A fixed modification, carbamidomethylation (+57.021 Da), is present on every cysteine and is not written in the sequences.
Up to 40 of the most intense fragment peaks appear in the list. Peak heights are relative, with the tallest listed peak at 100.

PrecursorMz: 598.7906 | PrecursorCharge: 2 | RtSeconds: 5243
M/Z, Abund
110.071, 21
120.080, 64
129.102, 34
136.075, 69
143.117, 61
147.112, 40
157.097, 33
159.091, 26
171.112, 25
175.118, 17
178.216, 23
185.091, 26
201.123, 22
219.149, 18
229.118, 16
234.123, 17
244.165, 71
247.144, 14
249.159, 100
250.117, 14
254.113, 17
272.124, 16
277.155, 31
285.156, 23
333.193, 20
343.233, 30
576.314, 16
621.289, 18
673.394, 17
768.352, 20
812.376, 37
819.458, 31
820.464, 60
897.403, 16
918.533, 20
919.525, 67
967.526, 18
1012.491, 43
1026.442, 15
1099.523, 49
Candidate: PSSLSFNMWK
Match confidence: near certain
Formula: C55H81N13O15S | Monoisotopic mass: 1195.5696 Da | Mass error: -2.4 ppm | Bonds covered: 6 of 9 | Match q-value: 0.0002 | Protein: Scavenger receptor class B member 1 (SCARB1, Q8WTV0) | Protein positions: 48-57 | Organism: Homo sapiens | Precursor neutral mass: 1195.567 Da
Peak assignments: y1 147.112 | y2 333.193 | y6 812.376 | y8 1012.491 | y9 1099.523 | b2 185.091 | b3 272.124 | y1-H2O 129.102 | b3-H2O 254.113 | a2 157.097 | Imm-F 120.080 | Imm-W 159.091

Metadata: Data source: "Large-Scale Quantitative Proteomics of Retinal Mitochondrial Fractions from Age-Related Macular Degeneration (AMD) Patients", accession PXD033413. This one is from Homo sapiens. Recorded for this sample: material: retinal pigment epithelium, organelle-enriched fraction; clinical group: no AMD (Minnesota Grading System stage 1). The peptides result from digestion with trypsin. The measurements were made on Orbitrap Fusion Lumos.